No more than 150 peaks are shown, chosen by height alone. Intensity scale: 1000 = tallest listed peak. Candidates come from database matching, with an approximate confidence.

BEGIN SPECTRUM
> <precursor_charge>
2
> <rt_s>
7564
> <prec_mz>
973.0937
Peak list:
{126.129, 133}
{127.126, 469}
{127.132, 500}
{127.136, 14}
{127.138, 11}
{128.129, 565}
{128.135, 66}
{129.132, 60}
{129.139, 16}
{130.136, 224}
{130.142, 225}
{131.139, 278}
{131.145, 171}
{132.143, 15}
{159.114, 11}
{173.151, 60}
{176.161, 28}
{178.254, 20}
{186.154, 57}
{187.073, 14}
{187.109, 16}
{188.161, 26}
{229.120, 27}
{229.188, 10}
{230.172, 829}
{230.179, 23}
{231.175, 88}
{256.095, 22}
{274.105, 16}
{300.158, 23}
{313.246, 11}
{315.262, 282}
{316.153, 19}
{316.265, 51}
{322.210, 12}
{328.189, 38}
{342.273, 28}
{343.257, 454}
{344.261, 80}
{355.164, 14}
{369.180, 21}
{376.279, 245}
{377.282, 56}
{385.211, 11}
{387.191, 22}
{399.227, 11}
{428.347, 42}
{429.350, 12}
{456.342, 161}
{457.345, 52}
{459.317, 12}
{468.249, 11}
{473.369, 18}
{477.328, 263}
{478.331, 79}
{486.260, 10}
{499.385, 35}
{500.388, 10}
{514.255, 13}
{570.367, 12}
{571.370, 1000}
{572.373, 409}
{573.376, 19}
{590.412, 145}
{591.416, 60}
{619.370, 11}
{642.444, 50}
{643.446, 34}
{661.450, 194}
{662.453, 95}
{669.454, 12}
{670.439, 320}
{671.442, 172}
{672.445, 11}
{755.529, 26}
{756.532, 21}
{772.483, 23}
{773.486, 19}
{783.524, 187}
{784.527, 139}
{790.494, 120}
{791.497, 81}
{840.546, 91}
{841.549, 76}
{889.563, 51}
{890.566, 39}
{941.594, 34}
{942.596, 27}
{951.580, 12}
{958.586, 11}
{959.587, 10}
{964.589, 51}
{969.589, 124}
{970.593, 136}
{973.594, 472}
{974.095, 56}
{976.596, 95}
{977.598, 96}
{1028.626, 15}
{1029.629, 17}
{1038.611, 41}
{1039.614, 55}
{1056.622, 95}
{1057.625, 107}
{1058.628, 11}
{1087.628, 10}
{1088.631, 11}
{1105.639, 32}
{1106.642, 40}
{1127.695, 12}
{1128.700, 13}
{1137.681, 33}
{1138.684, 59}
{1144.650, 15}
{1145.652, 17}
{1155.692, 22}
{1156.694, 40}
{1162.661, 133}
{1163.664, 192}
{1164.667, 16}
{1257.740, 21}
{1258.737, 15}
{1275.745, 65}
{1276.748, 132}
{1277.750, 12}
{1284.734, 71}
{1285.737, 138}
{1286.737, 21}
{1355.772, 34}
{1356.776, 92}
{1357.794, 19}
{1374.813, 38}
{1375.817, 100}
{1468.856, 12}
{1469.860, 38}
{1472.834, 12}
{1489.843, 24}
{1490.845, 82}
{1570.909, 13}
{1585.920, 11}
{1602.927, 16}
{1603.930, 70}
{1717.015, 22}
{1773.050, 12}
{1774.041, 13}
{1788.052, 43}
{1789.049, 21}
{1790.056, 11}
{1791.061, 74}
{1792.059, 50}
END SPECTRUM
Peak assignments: reporter ion = 126.129, reporter ion = 127.126, reporter ion = 127.132, reporter ion = 127.136, reporter ion = 127.138, reporter ion = 128.129, reporter ion = 128.135, reporter ion = 129.132, reporter ion = 129.139, reporter ion = 130.136, reporter ion = 130.142, reporter ion = 131.139, reporter ion = 131.145, reporter ion iso1 = 132.143, SV-28 internal = 159.114, GE internal = 187.073, SV internal = 187.109, ID internal = 229.120, whole tag = 230.172, whole tag iso1 = 231.175, GES-18 internal = 256.095, GES internal = 274.105, LGE internal = 300.158, a_1 = 315.262, ESV internal = 316.153, a_1 iso1 = 316.265, IDV internal = 328.189, b_1 = 343.257, b_1 iso1 = 344.261, y_1 = 376.279, y_1 iso1 = 377.282, DVLG internal = 385.211, LGES internal = 387.191, VLGE internal = 399.227, a_2 = 428.347, a_2 iso1 = 429.350, b_2 = 456.342, b_2 iso1 = 457.345, y_2-18 = 459.317, y_2 = 477.328, y_2 iso1 = 478.331, b_3 = 571.370, b_3 iso1 = 572.373, b_3 iso2 = 573.376, y_3 = 590.412, y_3 iso1 = 591.416, a_4 = 642.444, a_4 iso1 = 643.446, y_4 = 661.450, y_4 iso1 = 662.453, b_4 = 670.439, b_4 iso1 = 671.442, b_4 iso2 = 672.445, a_5 = 755.529, a_5 iso1 = 756.532, y_5-18 = 772.483, y_5-18 iso1 = 773.486, b_5 = 783.524, b_5 iso1 = 784.527, y_5 = 790.494, y_5 iso1 = 791.497, b_6 = 840.546, b_6 iso1 = 841.549, y_6 = 889.563, y_6 iso1 = 890.566, a_7 = 941.594, a_7 iso1 = 942.596, b_7-18 = 951.580, y_7-18 = 958.586, y_7-18 iso1 = 959.587, b_7 = 969.589, b_7 iso1 = 970.593, y_7 = 976.596, y_7 iso1 = 977.598, a_8 = 1028.626, a_8 iso1 = 1029.629, b_8-18 = 1038.611, b_8 = 1056.622, b_8 iso1 = 1057.625, b_8 iso2 = 1058.628, y_8-18 = 1087.628, y_8-18 iso1 = 1088.631, y_8 = 1105.639, y_8 iso1 = 1106.642, a_9 = 1127.695, a_9 iso1 = 1128.700, b_9-18 = 1137.681, y_9-18 = 1144.650, y_9-18 iso1 = 1145.652, b_9 = 1155.692, y_9 = 1162.661, y_10-18 = 1257.740, y_10-18 iso1 = 1258.737, y_10 = 1275.745, b_10 = 1284.734, b_11 = 1355.772, y_11 = 1374.813, b_12 = 1468.856, y_12 = 1489.843, y_13 = 1602.927
Rank 1: (tmt)-IIDVLGESVEALTK(tmt) (near certain)
Calculated mass: 1944.1549 Da; Share of listed intensity explained: 82%; Bond coverage: 13 of 13; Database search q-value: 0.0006; Neutral mass: 1944.173 Da; Peptide ends: one end was not made by the enzyme; Residues whose order the peaks leave open: none

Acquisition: The biological material was derived from Desulfitobacterium hafniense DCB-2. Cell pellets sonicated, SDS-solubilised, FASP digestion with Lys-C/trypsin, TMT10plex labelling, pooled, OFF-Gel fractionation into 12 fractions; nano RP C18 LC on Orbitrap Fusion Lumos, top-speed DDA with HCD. The sample: strain: DCB-2; material: cells; extract: OFF-Gel peptide fraction; fraction: 01. Digestion: trypsin. Peptides were fragmented with HCD and the spectra were recorded on Orbitrap Fusion Lumos.